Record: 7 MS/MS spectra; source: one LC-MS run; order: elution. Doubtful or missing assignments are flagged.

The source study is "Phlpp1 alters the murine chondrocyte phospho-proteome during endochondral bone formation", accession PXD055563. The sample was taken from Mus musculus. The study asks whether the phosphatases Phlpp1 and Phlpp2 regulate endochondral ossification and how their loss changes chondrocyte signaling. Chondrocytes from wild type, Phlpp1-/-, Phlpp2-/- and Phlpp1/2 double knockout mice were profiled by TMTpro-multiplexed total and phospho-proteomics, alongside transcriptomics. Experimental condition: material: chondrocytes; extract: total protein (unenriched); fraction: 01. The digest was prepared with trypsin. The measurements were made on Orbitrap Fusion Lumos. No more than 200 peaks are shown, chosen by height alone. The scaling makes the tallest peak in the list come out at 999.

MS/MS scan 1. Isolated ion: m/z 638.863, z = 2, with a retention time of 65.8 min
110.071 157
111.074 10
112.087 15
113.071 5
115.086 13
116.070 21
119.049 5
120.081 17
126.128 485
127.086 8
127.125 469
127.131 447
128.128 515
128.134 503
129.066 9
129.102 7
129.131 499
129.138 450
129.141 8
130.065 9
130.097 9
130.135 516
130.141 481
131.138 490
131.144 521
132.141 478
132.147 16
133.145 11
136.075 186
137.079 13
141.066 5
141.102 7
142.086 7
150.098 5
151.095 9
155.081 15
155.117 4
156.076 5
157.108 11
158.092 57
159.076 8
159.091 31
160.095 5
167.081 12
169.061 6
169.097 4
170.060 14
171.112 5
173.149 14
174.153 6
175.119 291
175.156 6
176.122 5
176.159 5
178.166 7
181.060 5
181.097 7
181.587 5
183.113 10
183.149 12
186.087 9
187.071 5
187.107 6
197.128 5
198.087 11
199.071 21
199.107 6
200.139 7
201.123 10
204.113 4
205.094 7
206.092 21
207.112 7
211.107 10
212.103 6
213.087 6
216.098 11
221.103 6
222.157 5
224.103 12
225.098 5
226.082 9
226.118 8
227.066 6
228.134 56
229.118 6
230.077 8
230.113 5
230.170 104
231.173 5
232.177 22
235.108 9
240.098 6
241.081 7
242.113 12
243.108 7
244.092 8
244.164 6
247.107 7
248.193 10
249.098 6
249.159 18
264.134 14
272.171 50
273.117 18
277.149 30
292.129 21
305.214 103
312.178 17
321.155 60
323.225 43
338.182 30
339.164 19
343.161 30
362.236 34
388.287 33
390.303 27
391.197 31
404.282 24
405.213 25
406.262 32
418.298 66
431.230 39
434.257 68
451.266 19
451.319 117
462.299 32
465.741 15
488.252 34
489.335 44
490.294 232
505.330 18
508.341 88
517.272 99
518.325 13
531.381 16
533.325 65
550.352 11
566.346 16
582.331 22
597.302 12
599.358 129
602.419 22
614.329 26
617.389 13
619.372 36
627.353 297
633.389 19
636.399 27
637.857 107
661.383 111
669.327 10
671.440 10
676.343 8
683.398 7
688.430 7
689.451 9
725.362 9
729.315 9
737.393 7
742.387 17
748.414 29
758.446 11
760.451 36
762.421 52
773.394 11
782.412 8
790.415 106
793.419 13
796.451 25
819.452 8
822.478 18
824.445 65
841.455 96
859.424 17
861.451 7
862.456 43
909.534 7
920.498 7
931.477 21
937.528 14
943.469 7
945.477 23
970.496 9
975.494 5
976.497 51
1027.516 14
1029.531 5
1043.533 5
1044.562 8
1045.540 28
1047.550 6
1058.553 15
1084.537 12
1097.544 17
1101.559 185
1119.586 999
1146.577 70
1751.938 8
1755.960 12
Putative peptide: (tmtpro)-EVQYLYR as its M+2 isotope
Match probability: 99%
Close rivals: none
Peak annotations:
imm(R-NH3) 112.09
tag reporter 126.13
tag reporter 127.13
tag reporter 127.13
tag reporter 128.13
tag reporter 128.13
tag reporter 129.13
tag reporter 129.14
tag reporter 129.14
tag reporter 130.14
tag reporter 130.14
tag reporter 131.14
tag reporter 131.14
tag reporter 132.14
tag reporter 132.15
tag reporter 133.15
imm(Y) 136.08
imm(Y)+i 137.08
y1-H2O 157.11
y1-NH3 158.09
y1 175.12
y1+i 176.12
tag ion 305.21
y2-NH3 321.16
y2 338.18
int VQY 391.20
int QYL 405.21
a1 406.26
b1 434.26
y3 451.27
a2 505.33
b2 533.33
y4-NH3 597.30
y4 614.33
a3 633.39
prec²⁺ 637.86
b3 661.38
y5-NH3 725.36
y5 742.39
a4 796.45
b4 824.45
y6 841.46
a5 909.53
b5-NH3 920.50
b5 937.53

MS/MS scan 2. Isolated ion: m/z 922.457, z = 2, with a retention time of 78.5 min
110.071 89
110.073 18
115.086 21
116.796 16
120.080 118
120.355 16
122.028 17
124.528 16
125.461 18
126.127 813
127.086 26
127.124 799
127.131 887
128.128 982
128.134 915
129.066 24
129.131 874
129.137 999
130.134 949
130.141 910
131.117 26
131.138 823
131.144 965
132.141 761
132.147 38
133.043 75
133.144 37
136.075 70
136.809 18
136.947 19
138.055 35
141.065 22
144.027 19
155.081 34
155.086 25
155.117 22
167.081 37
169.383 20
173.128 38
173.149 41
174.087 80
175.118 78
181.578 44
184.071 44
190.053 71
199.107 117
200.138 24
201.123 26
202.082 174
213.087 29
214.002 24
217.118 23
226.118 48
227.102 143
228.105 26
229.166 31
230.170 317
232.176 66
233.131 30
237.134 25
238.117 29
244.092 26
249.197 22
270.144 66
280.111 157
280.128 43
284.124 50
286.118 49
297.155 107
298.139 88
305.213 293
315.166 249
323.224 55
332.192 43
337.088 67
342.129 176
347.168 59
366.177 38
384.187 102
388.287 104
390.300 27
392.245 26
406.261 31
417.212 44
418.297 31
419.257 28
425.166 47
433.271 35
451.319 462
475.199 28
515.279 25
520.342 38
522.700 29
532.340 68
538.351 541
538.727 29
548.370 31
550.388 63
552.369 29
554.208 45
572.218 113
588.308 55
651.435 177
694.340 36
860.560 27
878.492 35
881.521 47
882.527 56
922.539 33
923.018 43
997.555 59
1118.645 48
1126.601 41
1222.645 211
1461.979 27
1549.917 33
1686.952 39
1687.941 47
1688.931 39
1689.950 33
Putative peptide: NSLC(cam)FPEDTEISK(tmtpro)
Match probability: 99%
Close rivals: none
Peak annotations:
imm(F) 120.08
tag reporter 126.13
tag reporter 127.12
tag reporter 127.13
tag reporter 128.13
tag reporter 128.13
tag reporter 129.13
tag reporter 129.14
tag reporter 130.13
tag reporter 130.14
tag reporter 131.14
tag reporter 131.14
tag reporter 132.14
tag reporter 132.15
imm(C(cam)) 133.04
tag reporter 133.14
a2 174.09
b2-H2O 184.07
b2 202.08
b3-H2O 297.16
b3-NH3 298.14
tag ion 305.21
b3 315.17
int PED 342.13
y1 451.32
b4 475.20
y2-H2O 520.34
y2 538.35
int PEDTE 572.22
y3 651.44
y5 881.52
y8 1222.65

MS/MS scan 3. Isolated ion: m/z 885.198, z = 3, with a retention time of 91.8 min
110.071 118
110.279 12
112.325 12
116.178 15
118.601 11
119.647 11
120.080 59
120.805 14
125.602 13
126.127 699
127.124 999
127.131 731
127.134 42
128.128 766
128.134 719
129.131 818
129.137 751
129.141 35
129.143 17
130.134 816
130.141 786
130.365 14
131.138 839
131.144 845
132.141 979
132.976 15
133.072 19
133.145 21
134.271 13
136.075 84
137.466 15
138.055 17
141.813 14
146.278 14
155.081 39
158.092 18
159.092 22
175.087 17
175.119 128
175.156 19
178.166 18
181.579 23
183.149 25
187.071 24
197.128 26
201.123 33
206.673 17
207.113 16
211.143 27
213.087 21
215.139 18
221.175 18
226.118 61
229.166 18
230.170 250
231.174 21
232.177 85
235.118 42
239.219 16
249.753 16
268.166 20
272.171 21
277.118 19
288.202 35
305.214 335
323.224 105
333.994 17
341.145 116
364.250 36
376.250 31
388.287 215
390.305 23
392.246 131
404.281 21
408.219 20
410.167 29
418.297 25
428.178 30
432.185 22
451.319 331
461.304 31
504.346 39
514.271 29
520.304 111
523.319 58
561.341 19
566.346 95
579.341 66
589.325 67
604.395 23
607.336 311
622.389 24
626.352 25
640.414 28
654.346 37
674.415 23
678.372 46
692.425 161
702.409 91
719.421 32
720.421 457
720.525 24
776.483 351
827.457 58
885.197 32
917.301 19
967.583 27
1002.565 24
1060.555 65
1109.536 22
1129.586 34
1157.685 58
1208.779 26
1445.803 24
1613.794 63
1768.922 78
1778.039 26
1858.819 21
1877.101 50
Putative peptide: (tmtpro)-SQSLPGADSLLAK(tmtpro)PIDK(tmtpro) as its M+1 isotope
Match probability: 99%
Close rivals: none
Peak annotations:
tag reporter 126.13
tag reporter 127.12
tag reporter 127.13
tag reporter 127.13
tag reporter 128.13
tag reporter 128.13
tag reporter 129.13
tag reporter 129.14
tag reporter 129.14
tag reporter 129.14
tag reporter 130.13
tag reporter 130.14
tag reporter 131.14
tag reporter 131.14
tag reporter 132.14
tag reporter 133.15
int PGA 226.12
int LPG 268.17
tag ion 305.21
int PGAD 341.15
a1 364.25
b1 392.25
int PGADS 428.18
y1 451.32
b2 520.30
y2 566.35
a3 579.34
b3-H2O 589.33
b3 607.34
y6²⁺ 640.41
a4 692.43
b4-H2O 702.41
b4 720.42
y4 776.48
b8 1060.56
b9-H2O 1129.59
y5 1208.78
b13 1877.10

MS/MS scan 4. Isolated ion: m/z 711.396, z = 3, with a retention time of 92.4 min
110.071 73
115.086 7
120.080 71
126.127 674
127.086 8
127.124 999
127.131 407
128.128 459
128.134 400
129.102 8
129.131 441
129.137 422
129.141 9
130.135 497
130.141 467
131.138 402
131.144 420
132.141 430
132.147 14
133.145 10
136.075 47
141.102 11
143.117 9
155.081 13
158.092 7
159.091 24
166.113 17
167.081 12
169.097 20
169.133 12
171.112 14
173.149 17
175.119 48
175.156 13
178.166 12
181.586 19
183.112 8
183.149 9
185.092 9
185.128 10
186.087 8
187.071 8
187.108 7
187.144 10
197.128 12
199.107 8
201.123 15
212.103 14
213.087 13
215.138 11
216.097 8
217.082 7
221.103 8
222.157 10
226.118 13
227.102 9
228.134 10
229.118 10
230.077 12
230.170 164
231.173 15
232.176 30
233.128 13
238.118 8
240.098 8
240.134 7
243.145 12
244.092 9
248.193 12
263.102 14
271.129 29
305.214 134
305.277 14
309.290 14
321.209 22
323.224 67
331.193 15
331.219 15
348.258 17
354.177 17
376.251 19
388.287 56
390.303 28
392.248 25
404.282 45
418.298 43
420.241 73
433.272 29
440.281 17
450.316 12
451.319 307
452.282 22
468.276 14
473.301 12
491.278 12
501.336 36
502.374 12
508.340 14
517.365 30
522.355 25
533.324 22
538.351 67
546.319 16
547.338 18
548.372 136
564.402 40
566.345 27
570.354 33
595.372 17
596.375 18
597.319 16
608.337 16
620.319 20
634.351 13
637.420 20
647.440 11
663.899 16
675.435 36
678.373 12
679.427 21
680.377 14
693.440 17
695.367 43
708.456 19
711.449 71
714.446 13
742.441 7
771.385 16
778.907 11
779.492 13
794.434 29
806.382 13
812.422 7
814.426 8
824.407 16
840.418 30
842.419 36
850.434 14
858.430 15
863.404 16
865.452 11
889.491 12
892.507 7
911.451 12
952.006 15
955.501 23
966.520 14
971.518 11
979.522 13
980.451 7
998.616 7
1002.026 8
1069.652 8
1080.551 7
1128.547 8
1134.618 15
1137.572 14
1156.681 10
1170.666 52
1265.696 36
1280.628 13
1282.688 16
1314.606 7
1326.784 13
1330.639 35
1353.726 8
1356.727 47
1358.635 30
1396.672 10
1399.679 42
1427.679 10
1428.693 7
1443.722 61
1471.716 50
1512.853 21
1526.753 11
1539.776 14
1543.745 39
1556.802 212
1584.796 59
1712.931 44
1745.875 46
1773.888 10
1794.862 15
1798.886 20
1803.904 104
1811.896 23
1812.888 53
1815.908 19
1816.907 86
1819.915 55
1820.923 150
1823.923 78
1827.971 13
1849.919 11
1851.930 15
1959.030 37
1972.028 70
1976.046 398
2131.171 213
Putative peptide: unknown

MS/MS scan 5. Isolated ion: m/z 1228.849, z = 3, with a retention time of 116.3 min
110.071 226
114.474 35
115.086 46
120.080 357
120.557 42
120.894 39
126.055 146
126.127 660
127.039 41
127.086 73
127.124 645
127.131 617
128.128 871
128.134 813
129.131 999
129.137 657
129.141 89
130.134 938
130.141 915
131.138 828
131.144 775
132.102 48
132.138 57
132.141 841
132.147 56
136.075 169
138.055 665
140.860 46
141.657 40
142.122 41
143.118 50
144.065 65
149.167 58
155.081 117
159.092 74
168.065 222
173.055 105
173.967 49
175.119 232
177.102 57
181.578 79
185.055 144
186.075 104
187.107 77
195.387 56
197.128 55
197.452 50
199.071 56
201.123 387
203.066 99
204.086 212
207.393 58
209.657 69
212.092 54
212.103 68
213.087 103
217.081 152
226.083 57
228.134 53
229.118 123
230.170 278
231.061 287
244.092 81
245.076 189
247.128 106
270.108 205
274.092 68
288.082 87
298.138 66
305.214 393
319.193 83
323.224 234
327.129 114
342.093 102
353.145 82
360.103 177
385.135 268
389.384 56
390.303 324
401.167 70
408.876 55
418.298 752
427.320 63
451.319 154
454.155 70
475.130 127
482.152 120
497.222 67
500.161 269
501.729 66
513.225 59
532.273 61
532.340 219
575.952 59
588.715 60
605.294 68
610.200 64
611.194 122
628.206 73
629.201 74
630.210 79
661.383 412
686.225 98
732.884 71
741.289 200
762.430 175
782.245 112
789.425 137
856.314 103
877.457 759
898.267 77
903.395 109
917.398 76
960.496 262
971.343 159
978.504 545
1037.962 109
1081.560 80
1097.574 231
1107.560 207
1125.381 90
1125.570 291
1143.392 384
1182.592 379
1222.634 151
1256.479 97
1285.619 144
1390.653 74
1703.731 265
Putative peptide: (tmtpro)-INETDTFGPGDDDEIQFDDIGDDDEDIDDI, carrying a sodium ion in place of a proton (+21.982 Da) at an undetermined site
Match probability: 90%
Close rivals: none
Peak annotations:
imm(F) 120.08
tag reporter 126.13
tag reporter 127.12
tag reporter 127.13
tag reporter 128.13
tag reporter 128.13
tag reporter 129.13
tag reporter 129.14
tag reporter 129.14
tag reporter 130.13
tag reporter 130.14
tag reporter 131.14
tag reporter 131.14
tag reporter 132.14
tag reporter 132.14
tag reporter 132.15
int GPG 212.10
y2-H2O 229.12
y2 247.13
int PGD 270.11
int GDD 288.08
tag ion 305.21
int GPGD 327.13
int DDE-H2O 342.09
int DDE 360.10
int PGDD 385.14
a1 390.30
int DDIG 401.17
b1 418.30
int DDDE 475.13
y4 497.22
int PGDDD 500.16
b2 532.34
int PGDDDE 629.20
b3 661.38
y6 741.29
b4 762.43
y7 856.31
b5 877.46
b6-H2O 960.50
y8 971.34
b6 978.50
a7 1097.57
b7-H2O 1107.56
y10-H2O 1125.38
b7 1125.57
y10 1143.39
b8 1182.59
y11 1256.48

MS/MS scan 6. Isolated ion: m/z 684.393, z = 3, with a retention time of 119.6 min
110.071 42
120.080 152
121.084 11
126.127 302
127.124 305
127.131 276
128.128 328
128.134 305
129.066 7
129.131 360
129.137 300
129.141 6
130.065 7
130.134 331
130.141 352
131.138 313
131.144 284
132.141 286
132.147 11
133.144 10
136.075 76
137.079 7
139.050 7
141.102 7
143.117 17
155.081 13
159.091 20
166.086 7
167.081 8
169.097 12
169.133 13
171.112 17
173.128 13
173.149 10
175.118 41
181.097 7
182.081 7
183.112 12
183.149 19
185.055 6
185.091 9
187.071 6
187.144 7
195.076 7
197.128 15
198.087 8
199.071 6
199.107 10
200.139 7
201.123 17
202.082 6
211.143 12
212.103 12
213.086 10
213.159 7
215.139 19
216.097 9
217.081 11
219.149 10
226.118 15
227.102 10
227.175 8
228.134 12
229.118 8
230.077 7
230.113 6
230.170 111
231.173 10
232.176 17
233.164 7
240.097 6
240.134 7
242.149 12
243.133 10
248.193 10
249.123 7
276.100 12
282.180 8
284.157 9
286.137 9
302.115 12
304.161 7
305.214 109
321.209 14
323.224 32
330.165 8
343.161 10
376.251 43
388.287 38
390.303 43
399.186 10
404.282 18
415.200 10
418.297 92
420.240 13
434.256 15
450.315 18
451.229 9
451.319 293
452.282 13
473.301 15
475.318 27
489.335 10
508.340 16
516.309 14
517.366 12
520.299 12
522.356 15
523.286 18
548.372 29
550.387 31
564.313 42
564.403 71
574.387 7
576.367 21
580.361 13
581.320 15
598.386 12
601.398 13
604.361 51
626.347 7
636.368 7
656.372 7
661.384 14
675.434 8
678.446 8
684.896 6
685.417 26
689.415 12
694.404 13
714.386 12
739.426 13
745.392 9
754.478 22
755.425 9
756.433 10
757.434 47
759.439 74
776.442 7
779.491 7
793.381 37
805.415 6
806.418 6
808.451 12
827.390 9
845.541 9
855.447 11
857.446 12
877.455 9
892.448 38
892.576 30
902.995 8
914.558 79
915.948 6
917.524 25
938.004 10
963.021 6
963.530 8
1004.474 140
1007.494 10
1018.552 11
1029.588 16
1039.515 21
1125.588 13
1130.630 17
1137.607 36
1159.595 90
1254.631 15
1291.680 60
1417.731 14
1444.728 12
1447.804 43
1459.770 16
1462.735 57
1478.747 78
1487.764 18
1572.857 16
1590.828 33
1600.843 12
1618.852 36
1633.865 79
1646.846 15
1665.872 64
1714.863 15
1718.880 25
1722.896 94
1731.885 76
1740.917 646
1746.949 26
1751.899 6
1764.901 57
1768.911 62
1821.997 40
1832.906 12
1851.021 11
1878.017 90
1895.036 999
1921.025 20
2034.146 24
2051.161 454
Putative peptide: (tmtpro)-IGEGFLTDLSQLK(tmtpro) and a sodium ion in place of a proton (+21.982 Da), position not fixed by the fragments
Match probability: 90%
Close rivals: none
Peak annotations:
imm(F) 120.08
imm(F)+i 121.08
tag reporter 126.13
tag reporter 127.12
tag reporter 127.13
tag reporter 128.13
tag reporter 128.13
tag reporter 129.13
tag reporter 129.14
tag reporter 129.14
tag reporter 130.13
tag reporter 130.14
tag reporter 131.14
tag reporter 131.14
tag reporter 132.14
tag reporter 132.15
tag reporter 133.14
tag ion 305.21
a1 390.30
b1 418.30
y1 451.32
b2 475.32
y2 564.40
a3 576.37
b3 604.36
b4 661.38
y3-NH3 675.43
y4 779.49
b5 808.45
y5 892.58
y6 1029.59
y7 1130.63
b8 1159.60
y10 1447.80
a11 1459.77
b11 1487.76
a12 1572.86
b12 1600.84
y12 1633.87
prec 2051.16

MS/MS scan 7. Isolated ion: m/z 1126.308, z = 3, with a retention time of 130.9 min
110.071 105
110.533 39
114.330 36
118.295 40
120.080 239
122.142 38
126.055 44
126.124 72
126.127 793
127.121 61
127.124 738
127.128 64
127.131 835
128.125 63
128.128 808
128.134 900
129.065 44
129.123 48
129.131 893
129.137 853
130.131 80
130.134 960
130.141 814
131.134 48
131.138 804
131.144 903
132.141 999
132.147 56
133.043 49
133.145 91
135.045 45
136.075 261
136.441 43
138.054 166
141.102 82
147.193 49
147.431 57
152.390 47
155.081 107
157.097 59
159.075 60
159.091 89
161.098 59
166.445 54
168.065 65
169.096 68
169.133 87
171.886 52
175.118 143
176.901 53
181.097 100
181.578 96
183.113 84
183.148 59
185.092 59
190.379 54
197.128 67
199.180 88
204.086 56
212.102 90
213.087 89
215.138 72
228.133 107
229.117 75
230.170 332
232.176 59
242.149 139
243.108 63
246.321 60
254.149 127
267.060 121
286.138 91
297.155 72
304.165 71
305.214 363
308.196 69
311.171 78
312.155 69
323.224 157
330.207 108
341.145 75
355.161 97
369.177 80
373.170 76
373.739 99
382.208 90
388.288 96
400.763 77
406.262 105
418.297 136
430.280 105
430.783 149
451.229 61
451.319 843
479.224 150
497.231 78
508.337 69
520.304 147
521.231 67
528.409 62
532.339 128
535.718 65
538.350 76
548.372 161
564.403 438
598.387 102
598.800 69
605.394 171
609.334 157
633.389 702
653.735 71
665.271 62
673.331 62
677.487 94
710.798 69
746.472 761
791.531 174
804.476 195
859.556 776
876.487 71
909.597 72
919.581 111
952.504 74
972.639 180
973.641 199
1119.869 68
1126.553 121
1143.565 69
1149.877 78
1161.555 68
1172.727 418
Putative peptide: (tmtpro)-TNIILLGDSIGDLTMADGVPGVQNILK(tmtpro) as its M+1 isotope
Match probability: 99%
Close rivals: none
Peak annotations:
tag reporter 126.12
tag reporter 126.13
tag reporter 127.12
tag reporter 127.12
tag reporter 127.13
tag reporter 127.13
tag reporter 128.13
tag reporter 128.13
tag reporter 128.13
tag reporter 129.13
tag reporter 129.14
tag reporter 130.13
tag reporter 130.13
tag reporter 130.14
tag reporter 131.13
tag reporter 131.14
tag reporter 131.14
tag reporter 132.14
tag reporter 132.15
tag reporter 133.15
int GVP 254.15
int LGD 286.14
tag ion 305.21
int GVPG 311.17
int DGVP 369.18
int LGDS 373.17
int PGVQ 382.21
b1 406.26
y1 451.32
b2 520.30
y2 564.40
a3 605.39
int PGVQNI 609.33
b3 633.39
y3 677.49
b4 746.47
y4 791.53
b5 859.56
y5 919.58
b6 972.64
b6+i 973.64
y8 1172.73